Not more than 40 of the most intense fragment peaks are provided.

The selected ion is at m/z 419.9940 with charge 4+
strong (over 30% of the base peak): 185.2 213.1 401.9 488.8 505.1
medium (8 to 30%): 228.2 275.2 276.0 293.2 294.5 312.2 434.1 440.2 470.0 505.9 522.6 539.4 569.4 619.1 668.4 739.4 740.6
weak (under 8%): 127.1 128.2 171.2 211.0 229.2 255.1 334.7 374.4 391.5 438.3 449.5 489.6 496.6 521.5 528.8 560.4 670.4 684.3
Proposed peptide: IVVQVEAAN(+0.98)SKPHKR (confidence 0.55) / IVVQVEAANSKPHKR(+0.98) (confidence 0.35)
The site of the modification is ambiguous.
Species: Cutibacterium granulosum; Precursor neutral mass: 1675.947 Da
Fragment annotation (best match): b_2 213.1, y_9++ 505.1, a_2 185.2, y_7++ 434.1, b_5 539.4, y_3 or b_4 440.2, b_6 668.4, y_8++ 470.0, b_7 739.4, y_11++ or b_12++ 619.1, b_3 312.2, b_7 M+1 740.6

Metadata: The biological source of the sample is Cutibacterium granulosum DSM 20700. Proteins were cut into peptides with trypsin. These are CID spectra acquired on Orbitrap Fusion Lumos. Low-resolution MS/MS; allow 0.5 m/z on fragment masses.